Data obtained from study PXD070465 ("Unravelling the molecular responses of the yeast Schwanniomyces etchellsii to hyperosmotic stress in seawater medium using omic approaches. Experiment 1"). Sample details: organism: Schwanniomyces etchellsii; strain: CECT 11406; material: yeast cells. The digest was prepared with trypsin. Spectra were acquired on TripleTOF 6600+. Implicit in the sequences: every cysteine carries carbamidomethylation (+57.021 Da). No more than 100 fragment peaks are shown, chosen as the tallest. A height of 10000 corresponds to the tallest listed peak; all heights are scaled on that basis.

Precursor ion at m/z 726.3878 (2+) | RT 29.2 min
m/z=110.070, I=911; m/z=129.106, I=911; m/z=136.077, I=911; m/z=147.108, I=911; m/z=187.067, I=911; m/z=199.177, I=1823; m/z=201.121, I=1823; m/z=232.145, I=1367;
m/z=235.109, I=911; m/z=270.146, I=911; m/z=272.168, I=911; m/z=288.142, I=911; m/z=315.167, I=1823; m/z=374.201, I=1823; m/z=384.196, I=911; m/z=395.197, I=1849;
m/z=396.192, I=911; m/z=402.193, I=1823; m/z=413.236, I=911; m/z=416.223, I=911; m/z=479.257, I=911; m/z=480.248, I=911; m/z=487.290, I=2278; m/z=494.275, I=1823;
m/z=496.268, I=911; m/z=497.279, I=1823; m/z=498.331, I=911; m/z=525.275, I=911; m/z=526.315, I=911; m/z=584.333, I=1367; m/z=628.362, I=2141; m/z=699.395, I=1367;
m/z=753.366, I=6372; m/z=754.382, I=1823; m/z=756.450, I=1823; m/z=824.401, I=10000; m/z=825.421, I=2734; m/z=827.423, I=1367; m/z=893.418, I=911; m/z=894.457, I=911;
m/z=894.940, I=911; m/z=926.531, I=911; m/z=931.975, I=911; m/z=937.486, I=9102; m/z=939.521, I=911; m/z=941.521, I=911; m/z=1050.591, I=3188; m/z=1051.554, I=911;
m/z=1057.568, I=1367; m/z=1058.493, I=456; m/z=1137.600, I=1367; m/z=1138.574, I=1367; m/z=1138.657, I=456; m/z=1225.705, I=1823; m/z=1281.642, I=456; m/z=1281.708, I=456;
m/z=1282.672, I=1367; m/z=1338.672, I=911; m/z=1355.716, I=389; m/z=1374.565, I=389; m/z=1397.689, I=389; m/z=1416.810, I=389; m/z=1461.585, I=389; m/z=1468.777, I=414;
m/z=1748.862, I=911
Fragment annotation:
mz,ion
136.077,Y immonium
201.121,int SL
315.167,b4
374.201,a5
395.197,y3
402.193,b5
494.275,y4
497.279,b6-H2O
628.362,b7
699.395,b8
753.366,y6
824.401,y7
937.486,y8
1050.591,y9
1057.568,b11
1137.600,y10
1281.642,y12
1338.672,y13
Top candidate: LGGSSLLACVVYGR
How sure: confident
Modified residues: only the fixed ones; Molecular formula: C63H106N18O19S; Theoretical neutral mass: 1450.7602 Da; Neutral mass: 1450.761 Da; Residues the ladder does not order: G3-S4, C9-V10, Y12-R14